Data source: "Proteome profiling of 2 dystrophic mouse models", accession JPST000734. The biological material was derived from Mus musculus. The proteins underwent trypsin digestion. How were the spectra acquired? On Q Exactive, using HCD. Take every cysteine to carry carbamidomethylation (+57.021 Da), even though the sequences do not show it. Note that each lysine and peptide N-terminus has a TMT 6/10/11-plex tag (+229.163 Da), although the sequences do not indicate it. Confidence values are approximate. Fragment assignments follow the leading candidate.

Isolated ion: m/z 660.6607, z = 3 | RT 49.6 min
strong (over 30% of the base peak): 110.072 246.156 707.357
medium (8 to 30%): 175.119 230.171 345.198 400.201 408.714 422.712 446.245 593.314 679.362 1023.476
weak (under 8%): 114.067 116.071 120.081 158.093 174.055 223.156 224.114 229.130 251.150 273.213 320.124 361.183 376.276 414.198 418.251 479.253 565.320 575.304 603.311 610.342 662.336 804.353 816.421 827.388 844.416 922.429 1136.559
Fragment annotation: y1 +R = 175.119, y2 +A = 246.156, y3 +D = 361.183, y5 +LE = 603.311, y7 +TW(diox) = 922.429, y8 +T = 1023.476, y9 +L = 1136.559, b1 +D = 345.198, b2 +T = 446.245, b3 +F = 593.314, b4 +N = 707.357, b5 +H = 844.416, b5^2 = 422.712, b6^2 +L = 479.253, y1-NH3 = 158.093, y2-NH3 = 229.130, y6-NH3 = 804.353, b3-H2O = 575.304, b5-NH3 = 827.388, b5-NH3^2 = 414.198, a2 = 418.251, a3 = 565.320, a4 = 679.362, a5 = 816.421, internal HL-CO = 223.156, internal HL = 251.150, internal TW(diox) = 320.124, Imm-H = 110.072, Imm-F = 120.081, tag ion = 230.171
Match: DTFNHLTTW(diox)LEDAR, 0.90
PTMs: dioxidation on W9
Theoretical neutral mass: 1978.9588 Da
Share of listed intensity explained: 89%
Bond coverage: 11 of 13
Observed mass: 1978.960 Da
Stretches of unproven order: T8-W9, L10-E11